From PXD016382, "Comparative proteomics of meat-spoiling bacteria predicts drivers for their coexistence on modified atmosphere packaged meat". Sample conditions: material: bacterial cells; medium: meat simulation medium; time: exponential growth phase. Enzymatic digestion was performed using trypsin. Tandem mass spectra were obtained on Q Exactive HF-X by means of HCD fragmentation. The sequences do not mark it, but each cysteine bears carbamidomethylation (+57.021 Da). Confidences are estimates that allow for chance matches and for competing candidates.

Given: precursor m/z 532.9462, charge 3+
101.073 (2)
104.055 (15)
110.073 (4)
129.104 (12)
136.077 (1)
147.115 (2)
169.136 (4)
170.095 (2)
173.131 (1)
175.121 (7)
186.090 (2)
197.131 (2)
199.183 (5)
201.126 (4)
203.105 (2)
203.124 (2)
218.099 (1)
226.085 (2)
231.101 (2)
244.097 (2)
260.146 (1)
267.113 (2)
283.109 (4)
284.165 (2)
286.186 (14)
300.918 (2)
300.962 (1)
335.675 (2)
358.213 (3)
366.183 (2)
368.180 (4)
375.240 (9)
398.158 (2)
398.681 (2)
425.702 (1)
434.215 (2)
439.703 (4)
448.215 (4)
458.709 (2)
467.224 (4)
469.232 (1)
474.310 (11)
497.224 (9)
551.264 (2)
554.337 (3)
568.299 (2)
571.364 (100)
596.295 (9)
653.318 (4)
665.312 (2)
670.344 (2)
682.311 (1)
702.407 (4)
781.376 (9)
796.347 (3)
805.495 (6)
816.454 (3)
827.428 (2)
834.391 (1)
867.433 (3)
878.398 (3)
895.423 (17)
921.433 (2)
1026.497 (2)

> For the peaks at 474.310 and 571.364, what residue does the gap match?
Between the peaks lies a gap of 97.054, matching proline (P), for which the residue mass is 97.053.

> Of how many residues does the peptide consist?
Peptide length = 14 residues.

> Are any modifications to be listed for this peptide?
No modification to report.

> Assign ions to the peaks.
175.121 → y1
375.240 → y3
474.310 → y4
571.364 → y5
286.186 → y5(2+)
702.407 → y6
816.454 → y7
368.180 → b3
497.224 → b4
596.295 → b5
653.318 → b6
781.376 → b7
895.423 → b8
448.215 → b8(2+)
358.213 → y3-NH3
554.337 → y5-NH3
878.398 → b8-NH3
439.703 → b8-NH3(2+)
203.124 → a2
469.232 → a4
568.299 → a5
169.136 → int. PV-CO
173.131 → int. SL-CO
186.090 → int. GQ
197.131 → int. PV
201.126 → int. SL
267.113 → int. HE
284.165 → int. PVS
366.183 → int. HEV
398.158 → int. MHE
101.073 → immonium Q
104.055 → immonium M
110.073 → immonium H

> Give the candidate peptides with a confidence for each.
VMHEVGQNMPVSLR (prob. 99%)

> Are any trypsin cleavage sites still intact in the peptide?
It has none.

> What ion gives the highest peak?
The identity of the m/z 571.364 peak is y5: the last 5 residues (PVSLR), charge 1+.

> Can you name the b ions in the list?
b3, b4, b5, b6, b7 and b8.

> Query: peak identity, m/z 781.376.
The ion observed at m/z 781.376 is b7. It represents the first 7 residues (VMHEVGQ), charge 1+.